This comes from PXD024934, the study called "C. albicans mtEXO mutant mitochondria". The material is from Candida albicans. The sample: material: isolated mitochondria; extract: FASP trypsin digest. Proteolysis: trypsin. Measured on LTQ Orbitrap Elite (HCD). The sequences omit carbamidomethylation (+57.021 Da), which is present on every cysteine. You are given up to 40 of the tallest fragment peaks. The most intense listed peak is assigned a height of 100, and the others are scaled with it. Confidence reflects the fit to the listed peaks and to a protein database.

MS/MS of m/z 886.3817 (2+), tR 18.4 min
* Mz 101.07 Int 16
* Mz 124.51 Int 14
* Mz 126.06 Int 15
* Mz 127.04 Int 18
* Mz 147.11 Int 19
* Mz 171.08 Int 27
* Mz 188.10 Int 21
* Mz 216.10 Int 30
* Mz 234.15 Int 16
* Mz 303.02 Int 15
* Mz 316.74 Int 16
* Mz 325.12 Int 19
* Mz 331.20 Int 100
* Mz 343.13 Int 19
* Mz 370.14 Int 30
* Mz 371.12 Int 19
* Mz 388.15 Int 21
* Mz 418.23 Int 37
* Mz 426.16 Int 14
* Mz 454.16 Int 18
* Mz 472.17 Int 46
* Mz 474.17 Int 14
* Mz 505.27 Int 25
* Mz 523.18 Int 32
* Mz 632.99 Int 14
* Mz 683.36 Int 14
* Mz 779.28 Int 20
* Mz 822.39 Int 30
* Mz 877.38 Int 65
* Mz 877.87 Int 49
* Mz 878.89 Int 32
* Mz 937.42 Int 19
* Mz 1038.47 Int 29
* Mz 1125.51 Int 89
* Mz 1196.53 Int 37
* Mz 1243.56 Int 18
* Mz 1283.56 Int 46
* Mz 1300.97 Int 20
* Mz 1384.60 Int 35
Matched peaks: a1 = 101.07, y1 = 147.11, a2 = 188.10, b2 = 216.10, y2 = 234.15, y3 = 331.20, b4-18 = 370.14, b4-17 = 371.12, b4 = 388.15, y4 = 418.23, b5-17 = 472.17, y5 = 505.27, y8 = 822.39, precursor-18^2+ = 877.38, precursor-17^2+ = 877.87, y9 = 937.42, y10 = 1038.47, y11 = 1125.51, y12 = 1196.53, y13 = 1283.56, y14 = 1384.60
Ranking:
1) QSGDTSASTDSETSSPSK, probability 99%
PTMs: none
Molecular formula: C67H110N20O36
Theoretical neutral mass: 1770.7392 Da
Protein: Uncharacterized protein (CAALFM_C111200WA, A0A1D8PF42)
Position in protein: 876-893
Protein's organism: Candida albicans
Precursor neutral mass: 1770.749 Da
Order not fixed by the main ion series: Q1-S2, G3-D4, S11-T13